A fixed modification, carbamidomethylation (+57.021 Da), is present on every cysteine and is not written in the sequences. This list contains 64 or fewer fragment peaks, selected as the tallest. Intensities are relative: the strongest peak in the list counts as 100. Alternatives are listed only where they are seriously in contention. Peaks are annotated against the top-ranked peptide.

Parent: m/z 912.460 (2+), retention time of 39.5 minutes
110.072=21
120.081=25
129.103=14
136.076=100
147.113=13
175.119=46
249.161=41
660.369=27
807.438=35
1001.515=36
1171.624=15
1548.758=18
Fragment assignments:
- 110.072: immonium H
- 120.081: immonium F
- 136.076: immonium Y
- 175.119: y1
- 249.161: a2
- 660.369: y6
- 807.438: y7
- 1001.515: y9
- 1171.624: y11
- 1548.758: b15
Best hit: YIDGGFGLGHFSSPLTR (confidence 0.90)
Bonds covered: 6 of 16
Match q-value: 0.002
From protein: Amine oxidase (G6PC1, F7DLT3)
Position in protein: 383-399
Order not shown by the fragments: Y1-F6, G7-L8, G9-H10, S12-L15

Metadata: Source species: Equus caballus. Sample conditions: material: synovial fluid; extract: native (no depletion). Digested with trypsin. Instrument | Q Exactive.